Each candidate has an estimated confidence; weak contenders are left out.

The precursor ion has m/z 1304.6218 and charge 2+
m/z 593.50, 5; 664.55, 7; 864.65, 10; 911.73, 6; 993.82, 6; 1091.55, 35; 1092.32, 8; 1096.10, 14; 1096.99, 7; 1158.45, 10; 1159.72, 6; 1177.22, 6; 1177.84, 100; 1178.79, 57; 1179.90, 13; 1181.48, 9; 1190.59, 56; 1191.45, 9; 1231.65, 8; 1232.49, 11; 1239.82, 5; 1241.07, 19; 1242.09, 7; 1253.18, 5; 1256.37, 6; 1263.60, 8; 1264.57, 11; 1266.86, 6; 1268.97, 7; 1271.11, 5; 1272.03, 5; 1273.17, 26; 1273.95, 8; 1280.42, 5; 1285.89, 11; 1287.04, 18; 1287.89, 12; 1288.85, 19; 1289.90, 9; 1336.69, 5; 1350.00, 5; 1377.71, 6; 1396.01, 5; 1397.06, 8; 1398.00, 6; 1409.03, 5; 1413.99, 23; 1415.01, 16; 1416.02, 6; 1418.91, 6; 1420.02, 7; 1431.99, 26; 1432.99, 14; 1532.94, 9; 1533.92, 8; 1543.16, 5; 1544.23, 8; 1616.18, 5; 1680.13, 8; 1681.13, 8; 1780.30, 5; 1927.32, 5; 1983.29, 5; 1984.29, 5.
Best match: AGTPTPTGFVM(+15.99)NLQPSEAEAGFDVR (good, 90%)
Calculated monoisotopic mass: 2607.2275 Da | Error: +0.6 ppm | Bond coverage: 10 of 24 | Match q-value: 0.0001 | Measured neutral mass: 2607.229 Da | Residues whose order the peaks leave open: A1-G2, T3-T7, G8-V10, L13-Q14, P15-S16, A18-E19, G21-R25
Fragment annotation: y11 = 1177.84, y11 isotope = 1178.79, b14 = 1431.99, b14-18 = 1413.99, y12-17 = 1288.85, y23^2 = 1241.07, b14-18 isotope = 1415.01, b14 isotope = 1432.99, b13-18 = 1285.89, y8 = 864.65, y22-18^2 = 1181.48, y14 = 1532.94, y12-17 isotope = 1289.90, y14 isotope = 1533.92, y15 = 1680.13, y15 isotope = 1681.13, y13 isotope = 1420.02, y6 = 664.55, y13 = 1418.91, b10-18 = 911.73, y11-18 = 1159.72, y9 = 993.82, y18 isotope = 1984.29, y18 = 1983.29, b16 = 1616.18, y5 = 593.50

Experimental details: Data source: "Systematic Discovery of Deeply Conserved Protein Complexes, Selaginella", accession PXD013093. Taxon: Selaginella moellendorffii. Recorded for this sample: run type: fraction series; material: green tissue; extract: native protein extract, size exclusion chromatography; fraction: SEC fraction 20. The proteins underwent trypsin digestion. The spectra were recorded on Orbitrap Fusion Lumos. MS2 resolution: low (0.5 m/z tolerance).